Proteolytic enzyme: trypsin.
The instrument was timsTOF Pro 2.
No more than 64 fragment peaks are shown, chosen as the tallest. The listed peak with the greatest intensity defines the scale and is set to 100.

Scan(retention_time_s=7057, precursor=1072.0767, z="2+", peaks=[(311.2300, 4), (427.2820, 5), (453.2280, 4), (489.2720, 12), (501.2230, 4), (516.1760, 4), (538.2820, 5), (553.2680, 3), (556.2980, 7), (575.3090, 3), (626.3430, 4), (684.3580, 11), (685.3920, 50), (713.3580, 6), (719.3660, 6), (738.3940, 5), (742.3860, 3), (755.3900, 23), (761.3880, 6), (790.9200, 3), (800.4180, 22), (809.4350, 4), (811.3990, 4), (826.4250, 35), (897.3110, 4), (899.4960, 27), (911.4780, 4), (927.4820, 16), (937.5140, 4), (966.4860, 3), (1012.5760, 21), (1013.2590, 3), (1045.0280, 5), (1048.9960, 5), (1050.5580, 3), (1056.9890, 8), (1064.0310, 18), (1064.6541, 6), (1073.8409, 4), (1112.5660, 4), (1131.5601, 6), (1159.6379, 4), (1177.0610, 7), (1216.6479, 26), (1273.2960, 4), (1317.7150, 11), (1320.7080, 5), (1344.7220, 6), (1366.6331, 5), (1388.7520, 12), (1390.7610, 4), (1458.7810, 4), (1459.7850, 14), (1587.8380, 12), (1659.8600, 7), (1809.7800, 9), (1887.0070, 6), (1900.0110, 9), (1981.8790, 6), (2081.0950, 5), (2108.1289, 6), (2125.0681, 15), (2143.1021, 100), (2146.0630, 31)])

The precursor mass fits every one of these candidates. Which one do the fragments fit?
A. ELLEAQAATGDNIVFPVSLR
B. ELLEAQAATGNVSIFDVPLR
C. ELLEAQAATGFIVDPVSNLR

Chosen: C (ELLEAQAATGFIVDPVSNLR). Matched b and y ion counts: 11 for A, 11 for B and 17 for C.

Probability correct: 99%
Assignments:
y4: 489.2720
b5-H2O: 538.2820
b5: 556.2980
b6: 684.3580
y6: 685.3920
b7: 755.3900
y7: 800.4180
b8: 826.4250
y8: 899.4960
b9: 927.4820
b10-H2O: 966.4860
y9: 1012.5760
b11: 1131.5601
y10: 1159.6379
y11: 1216.6479
y12: 1317.7150
y13: 1388.7520
y14: 1459.7850
y15: 1587.8380